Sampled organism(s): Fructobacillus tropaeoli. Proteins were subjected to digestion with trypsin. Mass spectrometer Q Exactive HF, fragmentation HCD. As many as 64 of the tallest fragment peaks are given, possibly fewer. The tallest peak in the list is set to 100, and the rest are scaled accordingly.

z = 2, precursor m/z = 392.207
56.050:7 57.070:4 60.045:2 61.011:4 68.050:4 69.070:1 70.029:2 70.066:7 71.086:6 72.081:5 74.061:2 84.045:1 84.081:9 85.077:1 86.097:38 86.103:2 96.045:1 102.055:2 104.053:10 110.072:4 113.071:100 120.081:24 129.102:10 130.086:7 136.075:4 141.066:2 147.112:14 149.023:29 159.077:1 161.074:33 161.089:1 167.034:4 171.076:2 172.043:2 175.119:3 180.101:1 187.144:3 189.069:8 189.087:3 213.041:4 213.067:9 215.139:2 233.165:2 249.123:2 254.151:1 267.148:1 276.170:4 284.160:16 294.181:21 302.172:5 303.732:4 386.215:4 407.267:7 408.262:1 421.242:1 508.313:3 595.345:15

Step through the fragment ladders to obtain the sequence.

Precursor (2+) at m/z 392.207: neutral mass 782.399 Da.

With water plus a proton (19.018) as the starting point, the y ladder from the C-terminus reads:
y1 147.112: +128.094 = K
y2 294.181: +147.069 = F
y3 407.267: +113.086 = L/I
y4 508.313: +101.046 = T
y5 595.345: +87.032 = S
Intact peptide (MH+) less the final y ion: 188.06 = a gap consistent with G + M, or S + T

Combined: [gap 188.06]STLFK. These steps give only the mass of each gap. Each L may be isoleucine.

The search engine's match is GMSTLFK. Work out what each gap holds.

188.06 Da is GM, whose residues add up to 188.062.
The whole peptide comes to 782.400 Da, against 782.399 measured.

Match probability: 0.99
Peak identities: 60.045 [immonium S], 74.061 [immonium T], 84.081 [immonium K-NH3], 86.097 [immonium L/I], 104.053 [immonium M], 120.081 [immonium F], 129.102 [y1-H2O], 130.086 [y1-NH3], 147.112 [y1], 161.074 [a2], 189.069 [b2], 276.170 [y2-H2O], 284.160 [int(STL-H2O)], 294.181 [y2], 302.172 [int(STL)], 407.267 [y3], 508.313 [y4], 595.345 [y5]